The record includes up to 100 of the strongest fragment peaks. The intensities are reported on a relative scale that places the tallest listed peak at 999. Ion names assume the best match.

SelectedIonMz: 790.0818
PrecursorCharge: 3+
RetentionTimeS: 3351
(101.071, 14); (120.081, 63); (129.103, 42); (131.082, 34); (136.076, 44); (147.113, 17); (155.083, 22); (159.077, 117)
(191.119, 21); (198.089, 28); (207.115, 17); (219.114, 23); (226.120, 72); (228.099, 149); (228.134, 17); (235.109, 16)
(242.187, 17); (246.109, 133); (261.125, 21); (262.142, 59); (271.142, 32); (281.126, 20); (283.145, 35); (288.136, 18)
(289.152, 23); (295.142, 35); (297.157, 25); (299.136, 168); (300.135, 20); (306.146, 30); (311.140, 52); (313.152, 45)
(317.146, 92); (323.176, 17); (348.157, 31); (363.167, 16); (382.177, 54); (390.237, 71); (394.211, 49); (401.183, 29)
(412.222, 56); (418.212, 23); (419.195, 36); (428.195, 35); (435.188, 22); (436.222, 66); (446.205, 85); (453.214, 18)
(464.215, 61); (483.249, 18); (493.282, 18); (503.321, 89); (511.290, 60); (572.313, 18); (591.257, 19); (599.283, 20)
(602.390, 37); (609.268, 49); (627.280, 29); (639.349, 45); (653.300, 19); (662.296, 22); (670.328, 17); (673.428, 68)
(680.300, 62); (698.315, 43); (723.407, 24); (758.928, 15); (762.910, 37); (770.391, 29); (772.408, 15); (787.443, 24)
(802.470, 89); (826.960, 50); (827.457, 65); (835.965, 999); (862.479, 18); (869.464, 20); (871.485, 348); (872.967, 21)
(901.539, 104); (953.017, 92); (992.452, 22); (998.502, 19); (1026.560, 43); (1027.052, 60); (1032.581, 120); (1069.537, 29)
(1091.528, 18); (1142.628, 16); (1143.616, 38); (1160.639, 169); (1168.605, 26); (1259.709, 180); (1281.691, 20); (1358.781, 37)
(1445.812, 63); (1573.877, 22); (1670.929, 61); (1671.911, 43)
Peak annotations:
147.113  y1 +K
262.142  y2 +D
390.237  y3 +K
503.321  y4 +L
602.390  y5 +V
673.428  y6 +A
802.470  y7 +E
901.539  y8 +V
1032.581  y9 +M
1160.639  y10 +Q
1259.709  y11 +V
1358.781  y12 +V
1445.812  y13 +S
723.407  y13^2
758.928  y14^2 +A
1573.877  y15 +G
787.443  y15^2
1670.929  y16 +P
835.965  y16^2
871.485  y17^2 +A
953.017  y18^2 +Y
159.077  b2 +TG
246.109  b3 +S
317.146  b4 +A
464.215  b5 +F
627.280  b6 +Y
698.315  b7 +A
129.103  y1-H2O
1142.628  y10-H2O
1143.616  y10-NH3
572.313  y10-NH3^2
826.960  y16-H2O^2
827.457  y16-NH3^2
862.479  y17-H2O^2
228.099  b3-H2O
299.136  b4-H2O
446.205  b5-H2O
609.268  b6-H2O
680.300  b7-H2O
992.452  b11-H2O
1091.528  b12-H2O
131.082  a2
289.152  a4
436.222  a5
599.283  a6
155.083  internal PG
191.119  internal AF-CO
207.115  internal YA-CO
219.114  internal AF
226.120  internal APG
228.134  internal VQ
235.109  internal YA
242.187  internal LK
283.145  internal FY-CO
288.136  internal SAF-H2O
297.157  internal APGA
306.146  internal SAF
311.140  internal FY
313.152  internal PGAS
363.167  internal GSAF
382.177  internal AFY
412.222  internal PGASV
453.214  internal AFYA
511.290  internal PGASVV
101.071  Q immonium
120.081  F immonium
136.076  Y immonium
Putative IDs:
1. TGSAFYAPGASVVQMVEAVLKDK, 99%
Formula: C106H170N26O33S; Calculated mass: 2367.2144 Da; Protein: Malate dehydrogenase (mdh, A0A1M6BJ77); Position in protein: 223-245; Neutral mass: 2367.224 Da; Order not fixed by the main ion series: T1-G2

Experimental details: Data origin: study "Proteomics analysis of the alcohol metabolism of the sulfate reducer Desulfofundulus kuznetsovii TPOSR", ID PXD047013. This one is from Desulfofundulus sp. TPOSR. The sample: strain: TPOSR (DSM 110707); genome: GCF_011393055.1; material: cells; treatment: lactate (20 mM) as electron donor; time: mid-exponential phase. Digestion was done with trypsin. Mass spectrometer: Orbitrap Exploris 480. Fragmentation method: HCD.